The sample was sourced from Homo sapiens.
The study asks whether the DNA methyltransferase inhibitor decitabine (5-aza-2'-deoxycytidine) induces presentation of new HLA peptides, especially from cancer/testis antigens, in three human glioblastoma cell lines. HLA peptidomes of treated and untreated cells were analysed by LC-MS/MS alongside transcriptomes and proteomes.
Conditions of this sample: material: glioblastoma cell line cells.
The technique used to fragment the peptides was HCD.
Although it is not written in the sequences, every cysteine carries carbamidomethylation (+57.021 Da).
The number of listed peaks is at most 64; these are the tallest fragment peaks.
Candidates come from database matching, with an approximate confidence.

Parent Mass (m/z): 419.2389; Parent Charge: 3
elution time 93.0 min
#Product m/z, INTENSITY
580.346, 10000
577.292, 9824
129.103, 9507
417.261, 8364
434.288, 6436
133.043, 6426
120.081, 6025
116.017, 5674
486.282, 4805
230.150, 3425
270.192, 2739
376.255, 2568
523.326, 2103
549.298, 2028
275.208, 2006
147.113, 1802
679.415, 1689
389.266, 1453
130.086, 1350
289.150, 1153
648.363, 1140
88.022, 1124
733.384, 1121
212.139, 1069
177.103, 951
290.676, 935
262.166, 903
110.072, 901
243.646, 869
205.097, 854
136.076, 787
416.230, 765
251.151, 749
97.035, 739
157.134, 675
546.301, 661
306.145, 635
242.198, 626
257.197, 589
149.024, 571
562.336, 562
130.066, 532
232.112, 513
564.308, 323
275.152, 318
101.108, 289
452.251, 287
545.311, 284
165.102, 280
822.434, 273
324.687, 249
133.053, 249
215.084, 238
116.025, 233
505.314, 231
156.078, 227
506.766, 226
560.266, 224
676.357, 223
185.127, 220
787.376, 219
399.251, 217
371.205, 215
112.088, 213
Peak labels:
580.346	y5
577.292	b4
129.103	y1-18
417.261	b3
133.043	immonium C(cam)
120.081	immonium F
230.150	int TK
270.192	b2
376.255	y3
523.326	y4
549.298	a4
275.208	y2
147.113	y1
679.415	y6
389.266	a3
130.086	y1-17
289.150	b4^2
648.363	a5
733.384	b6
212.139	int TK-18
177.103	int GF-28
290.676	y5^2
262.166	y4^2
205.097	int GF
546.301	b9-18^2
306.145	int GFT
242.198	a2
257.197	y2-18
562.336	y5-18
101.108	immonium K
505.314	y4-18
560.266	b4-17
676.357	b5
399.251	b3-18
112.088	immonium R-17
Top hit: RLFCVGFTKK
ID confidence: very high, 99%
Mods: only the fixed ones | Molecular formula: C58H94N16O13S | Calculated mass: 1254.6907 Da | Error: +3.3 ppm | Bond coverage: 8 of 9 | Source protein: Small ribosomal subunit protein eS1 (RPS3A, P61247) | Protein positions: 136-145 | Protein's organism: Homo sapiens | Neutral mass: 1254.695 Da | Order taken from the database: R1-L2